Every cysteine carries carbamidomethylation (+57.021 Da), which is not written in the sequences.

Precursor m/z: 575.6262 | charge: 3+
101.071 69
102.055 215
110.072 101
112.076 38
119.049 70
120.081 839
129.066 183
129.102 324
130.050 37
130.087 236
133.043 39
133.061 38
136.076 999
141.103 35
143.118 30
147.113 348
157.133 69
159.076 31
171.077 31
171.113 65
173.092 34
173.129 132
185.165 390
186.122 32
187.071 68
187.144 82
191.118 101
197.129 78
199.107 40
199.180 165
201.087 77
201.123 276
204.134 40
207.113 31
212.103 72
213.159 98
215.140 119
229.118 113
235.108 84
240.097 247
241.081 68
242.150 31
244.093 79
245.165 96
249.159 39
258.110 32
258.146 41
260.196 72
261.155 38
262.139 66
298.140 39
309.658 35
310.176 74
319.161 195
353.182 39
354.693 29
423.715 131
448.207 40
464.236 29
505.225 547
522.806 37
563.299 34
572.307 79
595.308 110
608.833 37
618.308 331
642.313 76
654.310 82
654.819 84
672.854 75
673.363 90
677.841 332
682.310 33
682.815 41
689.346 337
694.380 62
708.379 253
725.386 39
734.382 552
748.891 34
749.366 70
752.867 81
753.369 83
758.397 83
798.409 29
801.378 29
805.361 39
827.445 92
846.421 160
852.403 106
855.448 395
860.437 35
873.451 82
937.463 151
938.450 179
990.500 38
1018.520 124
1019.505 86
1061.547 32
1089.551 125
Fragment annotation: y1 = 147.113; y2 = 262.139; y3 = 319.161; y4 = 448.207; y5 = 505.225; y6 = 618.308; y6 2+ = 309.658; y7 = 689.346; y8 = 852.403; y13 2+ = 677.841; y14 2+ = 734.382; y15 2+ = 798.409; b2 = 258.110; b8 = 873.451; y1-H2O = 129.102; y1-NH3 = 130.087; b2-H2O = 240.097; b2-NH3 = 241.081; b3-H2O = 353.182; b7-H2O = 708.379; b7-H2O 2+ = 354.693; b8-H2O = 855.448; b10-H2O = 1089.551; a1 = 102.055; AG internal = 129.066; GE-CO internal = 159.076; GE internal = 187.071; YA-CO internal = 207.113; YA internal = 235.108; QL internal = 242.150; GEG internal = 244.093; Imm-Q = 101.071; Imm-F = 120.081; Imm-Y = 136.076
Peptide: EQLARAGFYALGEGDK
How sure: 0.99
Modifications: none
Elemental formula: C76H117N21O25
Explained intensity: 59%
Source protein: E3 ubiquitin-protein ligase XIAP (XIAP, P98170)
Position in protein: 282-297
Neutral mass: 1723.857 Da
Order taken from the database: A4-F8
Looks chimeric with: LGNNCVFAPADVTSEK, charge 3, m/z 574.61; its peaks: b2 = 171.113; y4 = 464.236; y5 = 563.299; y7 = 749.366; b7 = 805.361; y8 = 846.421

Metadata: The origin of the sample is Homo sapiens. Conditions of this sample: material: colorectal tissue, microdissected cells (FFPE); clinical group: cancer. Proteolytic enzyme: trypsin. Fragmentation was done with HCD.